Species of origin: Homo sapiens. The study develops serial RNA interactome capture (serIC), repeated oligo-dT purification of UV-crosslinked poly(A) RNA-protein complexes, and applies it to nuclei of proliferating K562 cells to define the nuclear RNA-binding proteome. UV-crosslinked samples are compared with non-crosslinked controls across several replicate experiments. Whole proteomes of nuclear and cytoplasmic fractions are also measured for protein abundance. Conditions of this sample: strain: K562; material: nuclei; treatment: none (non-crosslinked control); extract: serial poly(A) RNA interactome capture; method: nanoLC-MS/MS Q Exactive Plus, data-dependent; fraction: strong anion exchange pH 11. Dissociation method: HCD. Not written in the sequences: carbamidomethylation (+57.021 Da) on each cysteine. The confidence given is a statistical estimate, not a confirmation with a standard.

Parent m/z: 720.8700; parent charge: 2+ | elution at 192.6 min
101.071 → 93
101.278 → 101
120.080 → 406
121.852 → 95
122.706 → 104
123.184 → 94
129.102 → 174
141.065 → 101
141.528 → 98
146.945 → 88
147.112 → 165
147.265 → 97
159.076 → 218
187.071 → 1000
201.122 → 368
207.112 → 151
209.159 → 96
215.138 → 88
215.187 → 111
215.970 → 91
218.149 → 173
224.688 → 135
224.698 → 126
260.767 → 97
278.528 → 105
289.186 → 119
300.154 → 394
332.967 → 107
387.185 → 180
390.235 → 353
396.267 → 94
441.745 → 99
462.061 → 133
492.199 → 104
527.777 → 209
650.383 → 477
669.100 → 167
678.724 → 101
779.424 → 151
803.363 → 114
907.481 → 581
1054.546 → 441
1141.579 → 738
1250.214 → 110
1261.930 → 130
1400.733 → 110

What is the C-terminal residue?
Lysine, written K.

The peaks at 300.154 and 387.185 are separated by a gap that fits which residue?
The residue mass of serine (S) is 87.032, which matches the gap of 87.031.

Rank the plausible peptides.
GEISFQEFLTAAK
Confidence: 0.99

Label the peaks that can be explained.
147.112 -> y1, 218.149 -> y2, 289.186 -> y3, 390.235 -> y4, 650.383 -> y6, 779.424 -> y7, 907.481 -> y8, 1054.546 -> y9, 527.777 -> y9++, 1141.579 -> y10, 187.071 -> b2, 300.154 -> b3, 387.185 -> b4, 129.102 -> y1-H2O, 201.122 -> y2-NH3, 159.076 -> a2, 215.138 -> int LT, 101.071 -> imm Q, 120.080 -> imm F

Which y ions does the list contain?
y1, y2, y3, y4, y6, y7, y8, y9 and y10.